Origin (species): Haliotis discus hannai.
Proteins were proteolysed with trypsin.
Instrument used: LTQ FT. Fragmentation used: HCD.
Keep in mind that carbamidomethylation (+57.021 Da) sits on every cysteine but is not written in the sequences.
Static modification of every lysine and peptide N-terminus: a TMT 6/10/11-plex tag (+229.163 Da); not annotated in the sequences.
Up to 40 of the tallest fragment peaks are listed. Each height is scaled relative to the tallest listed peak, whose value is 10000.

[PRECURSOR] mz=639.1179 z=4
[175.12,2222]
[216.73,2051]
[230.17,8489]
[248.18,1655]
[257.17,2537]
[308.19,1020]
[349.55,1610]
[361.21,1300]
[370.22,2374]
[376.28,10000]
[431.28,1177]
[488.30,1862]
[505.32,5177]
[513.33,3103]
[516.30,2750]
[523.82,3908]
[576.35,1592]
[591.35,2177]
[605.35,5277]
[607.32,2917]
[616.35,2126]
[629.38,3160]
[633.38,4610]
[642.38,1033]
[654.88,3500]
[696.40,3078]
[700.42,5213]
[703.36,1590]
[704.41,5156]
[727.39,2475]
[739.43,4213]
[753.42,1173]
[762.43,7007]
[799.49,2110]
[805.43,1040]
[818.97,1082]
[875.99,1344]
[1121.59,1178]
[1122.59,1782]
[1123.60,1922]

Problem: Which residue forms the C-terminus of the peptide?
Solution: Lysine [K].

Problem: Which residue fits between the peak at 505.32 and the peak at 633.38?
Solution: Gap 128.06: glutamine (Q), residue mass 128.06.

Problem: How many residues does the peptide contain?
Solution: A total of 16 residues.

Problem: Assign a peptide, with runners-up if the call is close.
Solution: KHHNAYVTNLNVAQEK
Probability: 0.99

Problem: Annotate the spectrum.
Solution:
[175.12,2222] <?>
[216.73,2051] <?>
[230.17,8489] <tag ion>
[248.18,1655] <?>
[257.17,2537] <?>
[308.19,1020] <y3-H2O++>
[349.55,1610] <b5+++>
[361.21,1300] <?>
[370.22,2374] <?>
[376.28,10000] <y1>
[431.28,1177] <b3++>
[488.30,1862] <b4++>
[505.32,5177] <y2>
[513.33,3103] <?>
[516.30,2750] <?>
[523.82,3908] <b5++>
[576.35,1592] <?>
[591.35,2177] <?>
[605.35,5277] <b6++>
[607.32,2917] <?>
[616.35,2126] <y3-NH3>
[629.38,3160] <?>
[633.38,4610] <y3>
[642.38,1033] <?>
[654.88,3500] <b7++>
[696.40,3078] <b8-H2O++>
[700.42,5213] <?>
[703.36,1590] <?>
[704.41,5156] <y4>
[727.39,2475] <?>
[739.43,4213] <?>
[753.42,1173] <b9-H2O++>
[762.43,7007] <b9++>
[799.49,2110] <?>
[805.43,1040] <?>
[818.97,1082] <b10++>
[875.99,1344] <b11++>
[1121.59,1178] <?>
[1122.59,1782] <?>
[1123.60,1922] <?>